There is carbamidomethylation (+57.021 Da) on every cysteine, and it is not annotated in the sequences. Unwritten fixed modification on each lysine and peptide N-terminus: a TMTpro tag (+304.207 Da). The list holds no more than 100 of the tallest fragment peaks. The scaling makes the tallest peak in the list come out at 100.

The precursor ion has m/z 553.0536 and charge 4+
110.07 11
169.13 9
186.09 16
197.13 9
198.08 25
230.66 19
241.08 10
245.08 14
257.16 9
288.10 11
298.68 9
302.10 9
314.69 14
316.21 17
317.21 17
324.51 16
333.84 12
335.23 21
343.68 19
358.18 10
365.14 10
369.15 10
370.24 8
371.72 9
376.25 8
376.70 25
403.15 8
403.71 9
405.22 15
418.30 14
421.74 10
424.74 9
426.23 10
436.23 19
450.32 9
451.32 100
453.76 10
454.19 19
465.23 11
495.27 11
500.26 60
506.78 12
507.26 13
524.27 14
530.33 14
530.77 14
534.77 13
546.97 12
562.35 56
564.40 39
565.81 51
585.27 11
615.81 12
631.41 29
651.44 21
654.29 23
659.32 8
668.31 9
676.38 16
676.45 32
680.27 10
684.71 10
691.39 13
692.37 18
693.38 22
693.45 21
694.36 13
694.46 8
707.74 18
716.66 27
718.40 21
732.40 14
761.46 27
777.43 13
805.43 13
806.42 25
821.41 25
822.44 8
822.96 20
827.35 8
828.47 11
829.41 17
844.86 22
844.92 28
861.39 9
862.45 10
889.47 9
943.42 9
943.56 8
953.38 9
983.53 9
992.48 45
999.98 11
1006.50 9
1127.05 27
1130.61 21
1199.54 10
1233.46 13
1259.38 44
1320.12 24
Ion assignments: 451.32: y1 | 693.45: y3 | 376.25: b1 | 257.16: b2(2+) | 889.47: b6 | 1130.61: b8 | 565.81: b8(2+) | 694.36: b10(2+) | 562.35: y2-H2O | 298.68: b3-H2O(2+) | 436.23: b6-H2O(2+) | 500.26: b7-H2O(2+) | 806.42: b12-H2O(2+) | 110.07: immonium H
Proposed sequence: AHTSSTQLQEELEK, 99%
Mods: only the fixed ones
Molecular formula: C82[13C]14H159N21[15N]4O33
Theoretical neutral mass: 2208.1883 Da
Protein's organism: Homo sapiens
Observed mass: 2208.185 Da
Order not fixed by the main ion series: T3-T6, Q7-L8, Q9-E10, L12-E13

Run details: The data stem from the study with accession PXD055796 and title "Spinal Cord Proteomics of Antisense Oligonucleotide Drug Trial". Sample: Homo sapiens. Proteolysis: trypsin. Instrument: Orbitrap Astral; fragmentation: HCD.